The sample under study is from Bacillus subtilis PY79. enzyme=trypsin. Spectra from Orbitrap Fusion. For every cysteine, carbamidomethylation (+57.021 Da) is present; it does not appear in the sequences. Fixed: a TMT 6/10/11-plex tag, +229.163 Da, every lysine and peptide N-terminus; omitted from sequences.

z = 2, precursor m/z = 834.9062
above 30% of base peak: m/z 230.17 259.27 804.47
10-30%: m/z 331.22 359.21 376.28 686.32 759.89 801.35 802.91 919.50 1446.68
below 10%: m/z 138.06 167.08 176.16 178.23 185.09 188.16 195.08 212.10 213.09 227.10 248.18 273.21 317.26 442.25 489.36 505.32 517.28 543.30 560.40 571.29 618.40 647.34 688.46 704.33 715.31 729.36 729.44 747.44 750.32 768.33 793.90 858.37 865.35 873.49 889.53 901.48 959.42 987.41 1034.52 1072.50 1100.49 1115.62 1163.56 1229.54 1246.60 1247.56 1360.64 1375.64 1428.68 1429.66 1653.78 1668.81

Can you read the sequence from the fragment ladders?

Charge 2+ and m/z 834.9062 put the neutral mass of the precursor at 1667.798 Da.

y-ion series, C-terminus onward, starting at 19.018 (water plus a proton):
y1 376.28: +357.26 = K(+229.16)
y2 505.32: +129.04 = E
y3 618.40: +113.08 = L/I
y4 747.44: +129.04 = E
y5 804.47: +57.03 = G
y6 919.50: +115.03 = a gap consistent with D
y7 1034.52: +115.02 = D
y8 1163.56: +129.04 = E
What remains between the final y ion and the whole peptide (MH+)? 505.25 = a mass that would fit E + M(+15.99), after taking off the terminal +229.16

Starting from a proton (1.007), the b series reads from the N-terminus:
b1 359.21: +358.20 = E with the terminal +229.16
b? 750.32: +391.11 = residues left unassigned
b? 865.35: +115.03 = a gap consistent with D

The complement of y 1163.56 lies 147.04 from b 359.21: M(+15.99)

What the steps support is EM(ox)ED<115.03>GELEK; they leave the rest open. L is written for L/I.

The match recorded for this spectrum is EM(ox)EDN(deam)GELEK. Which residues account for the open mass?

115.03 = N(deam) (calculated 115.027)
Calculated mass 1667.797 Da; observed 1667.798 Da.

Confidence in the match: secure, 99%
Labelled peaks:
m/z 376.28: y1
m/z 505.32: y2
m/z 618.40: y3
m/z 747.44: y4
m/z 804.47: y5
m/z 919.50: y6
m/z 1034.52: y7
m/z 1163.56: y8
m/z 359.21: b1
m/z 750.32: b4
m/z 865.35: b5
m/z 729.44: y4-H2O
m/z 1246.60: y9-CH4SO
m/z 442.25: b2-CH4SO
m/z 571.29: b3-CH4SO
m/z 686.32: b4-CH4SO
m/z 801.35: b5-CH4SO
m/z 858.37: b6-CH4SO
m/z 987.41: b7-CH4SO
m/z 1100.49: b8-CH4SO
m/z 1229.54: b9-CH4SO
m/z 331.22: a1
m/z 802.91: precursor-CH4SO++
m/z 1668.81: precursor
m/z 230.17: cleaved tag